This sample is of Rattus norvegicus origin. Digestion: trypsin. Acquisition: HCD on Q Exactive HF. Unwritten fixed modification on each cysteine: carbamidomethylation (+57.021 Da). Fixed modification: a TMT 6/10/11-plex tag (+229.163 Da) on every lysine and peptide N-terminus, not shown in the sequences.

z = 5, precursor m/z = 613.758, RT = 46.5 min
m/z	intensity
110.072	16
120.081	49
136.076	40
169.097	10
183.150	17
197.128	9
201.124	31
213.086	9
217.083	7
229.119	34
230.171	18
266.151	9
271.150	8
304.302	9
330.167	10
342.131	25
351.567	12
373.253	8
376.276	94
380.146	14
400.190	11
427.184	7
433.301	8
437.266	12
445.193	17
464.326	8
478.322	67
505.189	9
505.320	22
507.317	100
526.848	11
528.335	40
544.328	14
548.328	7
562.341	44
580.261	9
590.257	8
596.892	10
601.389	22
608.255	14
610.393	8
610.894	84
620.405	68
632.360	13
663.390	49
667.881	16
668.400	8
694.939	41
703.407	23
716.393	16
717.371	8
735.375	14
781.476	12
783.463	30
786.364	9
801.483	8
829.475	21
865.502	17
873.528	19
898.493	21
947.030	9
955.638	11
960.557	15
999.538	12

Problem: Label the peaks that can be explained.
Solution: y1 +K (376.276) | y2 +E (505.320) | y3 +G (562.341) | y4 +T (663.390) | y6 +PI (873.528) | y6++ (437.266) | y7 +S (960.557) | b3++ +ASK (373.253) | b5 +PL (955.638) | b5++ (478.322) | b6++ +P (526.848) | b8++ +PA (610.894) | b10++ +PA (694.939) | b13++ +PDE (865.502) | b14++ +Y (947.030) | y3-H2O (544.328) | int PA (169.097) | int PD (213.086) | int PPA (266.151) | int PDE (342.131) | Imm-Y (136.076) | intact tag (230.171)

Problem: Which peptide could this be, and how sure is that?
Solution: ASKPLPPAPAPDEYLVSPITGEK
Conf.: 99%

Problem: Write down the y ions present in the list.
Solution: y1, y2, y3, y4, y6 and y7.

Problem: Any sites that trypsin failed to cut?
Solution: Missed sites: 0.

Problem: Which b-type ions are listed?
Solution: b3, b5, b6, b8, b10, b13 and b14.

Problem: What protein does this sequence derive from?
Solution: Splicing factor 3A subunit 1 (Sf3a1, D3ZQM0), residues 395 to 417.